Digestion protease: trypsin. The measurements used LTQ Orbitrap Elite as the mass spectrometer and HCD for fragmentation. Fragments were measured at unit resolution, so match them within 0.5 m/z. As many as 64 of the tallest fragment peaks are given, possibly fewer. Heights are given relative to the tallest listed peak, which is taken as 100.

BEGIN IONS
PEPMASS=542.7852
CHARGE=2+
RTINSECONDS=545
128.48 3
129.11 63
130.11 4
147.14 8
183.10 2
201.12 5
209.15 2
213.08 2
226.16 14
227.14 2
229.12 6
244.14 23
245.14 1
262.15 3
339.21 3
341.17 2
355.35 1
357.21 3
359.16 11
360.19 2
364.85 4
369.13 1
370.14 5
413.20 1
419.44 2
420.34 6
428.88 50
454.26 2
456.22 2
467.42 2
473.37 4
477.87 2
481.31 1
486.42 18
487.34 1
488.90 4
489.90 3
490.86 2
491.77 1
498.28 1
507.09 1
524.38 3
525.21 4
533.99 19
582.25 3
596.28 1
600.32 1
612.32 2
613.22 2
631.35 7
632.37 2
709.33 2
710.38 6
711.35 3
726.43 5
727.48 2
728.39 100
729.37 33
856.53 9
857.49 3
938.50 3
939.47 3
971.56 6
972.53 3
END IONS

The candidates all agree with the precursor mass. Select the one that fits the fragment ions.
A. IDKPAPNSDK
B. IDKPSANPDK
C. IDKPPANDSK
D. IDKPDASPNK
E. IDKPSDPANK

(B)
Totals of matched b and y ions: 15 for A, 17 for B, 14 for C, 14 for D and 13 for E.

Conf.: very strong
Peak annotations: 728.39 is y(7); 129.11 is y(1)-H2O; 428.88 is y(8)²⁺; 729.37 is y(7)+i; 244.14 is y(2)-H2O; 533.99 is parent-H2O²⁺; 486.42 is y(9)²⁺; 359.16 is y(3); 856.53 is y(8); 147.14 is y(1); 631.35 is y(6); 971.56 is y(9); 710.38 is y(7)-H2O; 229.12 is b(2); 726.43 is b(7); 201.12 is a(2); 364.85 is y(7)²⁺; 473.37 is y(4); 938.50 is b(9); 357.21 is b(3); 339.21 is b(3)-H2O; 972.53 is y(9)+i; 524.38 is b(5)-NH3; 857.49 is y(8)+i; 262.15 is y(2); 939.47 is b(9)+i; 727.48 is b(7)+i; 454.26 is b(4); 360.19 is y(3)+i; 632.37 is y(6)+i